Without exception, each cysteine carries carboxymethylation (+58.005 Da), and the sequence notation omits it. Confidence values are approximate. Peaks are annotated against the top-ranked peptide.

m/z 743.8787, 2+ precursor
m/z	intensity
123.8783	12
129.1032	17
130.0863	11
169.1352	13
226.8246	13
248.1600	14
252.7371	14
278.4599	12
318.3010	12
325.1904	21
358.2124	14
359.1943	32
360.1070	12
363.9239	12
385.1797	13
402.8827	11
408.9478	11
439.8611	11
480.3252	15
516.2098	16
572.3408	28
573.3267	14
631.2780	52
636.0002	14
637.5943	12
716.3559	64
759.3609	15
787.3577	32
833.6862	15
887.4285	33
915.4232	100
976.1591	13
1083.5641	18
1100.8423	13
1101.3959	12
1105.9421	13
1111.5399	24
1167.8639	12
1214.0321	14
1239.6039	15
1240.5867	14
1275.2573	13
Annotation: 129.1032 -> y1-H2O; 130.0863 -> y1-NH3; 248.1600 -> y2; 325.1904 -> internal QPV; 358.2124 -> y3-H2O; 359.1943 -> y3-NH3; 385.1797 -> b7-H2O 2+; 516.2098 -> b4; 572.3408 -> y5; 759.3609 -> a7; 787.3577 -> b7; 887.4285 -> a8; 915.4232 -> b8; 1111.5399 -> b10; 1239.6039 -> b11
ID: (+27.99)-SREDLSAQPVQTK (confidence 0.20) or S(+27.99)REDLSAQPVQTK (confidence 0.15) or something unlisted (confidence 0.65)
These differ only in where the modification sits.
Neutral mass: 1485.743 Da

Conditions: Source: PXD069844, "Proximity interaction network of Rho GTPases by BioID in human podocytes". Taxonomy: Homo sapiens. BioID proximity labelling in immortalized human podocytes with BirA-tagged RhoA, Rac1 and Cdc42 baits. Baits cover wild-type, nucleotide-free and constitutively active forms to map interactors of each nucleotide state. Recorded for this sample: material: immortalized podocytes, streptavidin pulldown; treatment: BioID bait Cdc42; genotype: nucleotide-free mutant. The sample was digested using trypsin. The mass spectrometer was Orbitrap Fusion.